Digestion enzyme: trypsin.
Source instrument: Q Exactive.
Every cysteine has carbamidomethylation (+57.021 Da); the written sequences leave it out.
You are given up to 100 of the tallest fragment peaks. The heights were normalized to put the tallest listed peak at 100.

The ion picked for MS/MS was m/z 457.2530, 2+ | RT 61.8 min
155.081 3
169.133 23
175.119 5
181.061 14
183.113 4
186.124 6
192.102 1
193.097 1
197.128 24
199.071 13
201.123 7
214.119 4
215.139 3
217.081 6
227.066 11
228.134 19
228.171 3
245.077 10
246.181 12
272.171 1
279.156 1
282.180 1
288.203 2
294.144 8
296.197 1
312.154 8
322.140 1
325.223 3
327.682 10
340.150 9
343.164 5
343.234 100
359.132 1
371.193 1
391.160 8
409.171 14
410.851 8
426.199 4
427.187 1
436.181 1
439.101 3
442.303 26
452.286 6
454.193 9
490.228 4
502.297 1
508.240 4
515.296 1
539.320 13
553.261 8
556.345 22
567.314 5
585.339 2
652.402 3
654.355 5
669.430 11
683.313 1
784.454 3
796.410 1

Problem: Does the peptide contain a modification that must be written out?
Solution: No modifications to list.

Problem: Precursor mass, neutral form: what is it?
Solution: The calculation (m/z − 1.00728) × 2 returns 912.491 Da.

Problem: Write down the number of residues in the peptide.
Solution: 8 residues long.

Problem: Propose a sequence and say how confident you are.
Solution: EDLNVPVK (99%)

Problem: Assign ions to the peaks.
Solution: [(169.133, "internal VP-CO"), (186.124, "internal NV-CO"), (197.128, "internal VP"), (214.119, "internal NV"), (217.081, "a2"), (227.066, "b2-H2O"), (228.134, "internal LN"), (228.171, "y2-H2O"), (245.077, "b2"), (246.181, "y2"), (296.197, "internal VPV"), (325.223, "y3-H2O"), (340.150, "b3-H2O"), (343.164, "internal DLN"), (343.234, "y3"), (442.303, "y4"), (454.193, "b4-H2O"), (539.320, "y5-NH3"), (553.261, "b5-H2O"), (556.345, "y5"), (652.402, "y6-NH3"), (669.430, "y6"), (784.454, "y7")]

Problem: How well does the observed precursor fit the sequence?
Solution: theoretical_mz=457.2531; error=-0.2 ppm.